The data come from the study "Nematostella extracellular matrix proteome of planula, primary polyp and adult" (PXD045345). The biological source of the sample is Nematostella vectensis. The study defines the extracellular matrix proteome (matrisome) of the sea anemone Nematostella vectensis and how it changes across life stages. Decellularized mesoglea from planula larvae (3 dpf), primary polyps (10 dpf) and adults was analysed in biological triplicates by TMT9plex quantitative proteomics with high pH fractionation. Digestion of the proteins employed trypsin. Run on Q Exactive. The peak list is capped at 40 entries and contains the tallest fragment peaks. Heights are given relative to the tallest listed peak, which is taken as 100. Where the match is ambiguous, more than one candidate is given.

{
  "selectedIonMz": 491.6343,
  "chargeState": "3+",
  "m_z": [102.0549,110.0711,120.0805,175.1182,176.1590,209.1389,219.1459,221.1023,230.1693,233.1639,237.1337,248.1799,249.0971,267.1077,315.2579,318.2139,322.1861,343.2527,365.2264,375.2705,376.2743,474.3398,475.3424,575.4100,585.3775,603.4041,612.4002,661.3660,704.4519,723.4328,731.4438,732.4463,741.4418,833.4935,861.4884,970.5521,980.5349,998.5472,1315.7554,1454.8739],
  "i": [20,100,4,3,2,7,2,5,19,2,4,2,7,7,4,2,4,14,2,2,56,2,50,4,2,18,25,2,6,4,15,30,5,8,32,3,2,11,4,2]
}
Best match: (tmt)-LFLEEHVK(tmt) - 99%
PTMs: a TMT 6/10/11-plex tag on the N-terminus and a TMT 6/10/11-plex tag on K8
Elemental formula: C64[13C]8H115N13[15N]2O17
Monoisotopic mass: 1471.8804 Da
Precursor mass error: +0.4 ppm
Backbone bonds with an ion: 6 of 7
Order not fixed by the main ion series: F2-L3
Peaks accounted for: imm(E) = 102.0549, imm(H) = 110.0711, imm(F) = 120.0805, internal HV-CO = 209.1389, whole tag = 230.1693, internal HV = 237.1337, internal EH-H2O = 249.0971, internal EH = 267.1077, a1 = 315.2579, b1 = 343.2527, y1 = 376.2743, y2 = 475.3424, a3 = 575.4100, b3 = 603.4041, y3 = 612.4002, a4 = 704.4519, y4-H2O = 723.4328, b4 = 732.4463, y4 = 741.4418, a5 = 833.4935, b5 = 861.4884, a6 = 970.5521, b6-H2O = 980.5349, b6 = 998.5472